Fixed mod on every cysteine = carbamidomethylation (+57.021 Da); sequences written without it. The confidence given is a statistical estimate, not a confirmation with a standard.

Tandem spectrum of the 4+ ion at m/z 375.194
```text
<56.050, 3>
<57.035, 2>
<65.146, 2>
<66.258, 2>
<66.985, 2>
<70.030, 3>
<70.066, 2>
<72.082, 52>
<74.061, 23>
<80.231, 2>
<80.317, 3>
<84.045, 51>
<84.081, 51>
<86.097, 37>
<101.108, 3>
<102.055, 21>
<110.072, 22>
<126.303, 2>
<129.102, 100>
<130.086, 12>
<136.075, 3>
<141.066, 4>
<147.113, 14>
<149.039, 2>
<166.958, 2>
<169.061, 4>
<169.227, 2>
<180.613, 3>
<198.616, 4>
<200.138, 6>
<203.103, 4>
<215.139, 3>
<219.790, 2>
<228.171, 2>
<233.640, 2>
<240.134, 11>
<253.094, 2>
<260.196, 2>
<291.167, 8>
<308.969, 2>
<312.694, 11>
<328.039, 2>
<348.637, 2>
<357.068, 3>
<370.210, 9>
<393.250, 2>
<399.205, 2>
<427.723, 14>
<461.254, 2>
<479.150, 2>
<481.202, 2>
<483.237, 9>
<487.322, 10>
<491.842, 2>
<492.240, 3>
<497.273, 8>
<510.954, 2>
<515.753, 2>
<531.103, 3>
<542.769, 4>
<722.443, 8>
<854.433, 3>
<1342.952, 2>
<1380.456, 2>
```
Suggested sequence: EGVKTEN[Deamidated]DHINLK
Assignment confidence: 0.99
Could also be: none
Modifications: deamidation on N7
Bonds covered: 8 of 12
Protein match: Small ubiquitin-related modifier 3 (SUMO3, P55854)
Position in protein: 8-20
Measured neutral mass: 1496.747 Da
Residues the ladder does not order: E1-K4, I10-N11
Identified fragments: 129.10 [y1-H2O], 72.08 [imm(V)], 84.05 [imm(E-H2O)], 84.08 [imm(K-NH3)], 86.10 [imm(L/I)], 74.06 [y1(2+)], 110.07 [imm(H)], 102.06 [a1], 427.72 [y7(2+)], 147.11 [y1], 130.09 [y1-NH3], 312.69 [y5(2+)], 487.32 [y4], 370.21 [y6(2+)], 483.24 [y8-H2O(2+)], 497.27 [b5-H2O], 169.06 [b2-H2O], 198.62 [b4-H2O(2+)], 542.77 [y9(2+)], 854.43 [y7], 492.24 [y8(2+)], 101.11 [imm(K)], 253.09 [internal DH], 260.20 [y2], 481.20 [internal N[Deamidated]DHI], 228.17 [internal VK]

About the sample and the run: Sample origin: Homo sapiens. The digest was prepared with trypsin. Ions fragmented via HCD.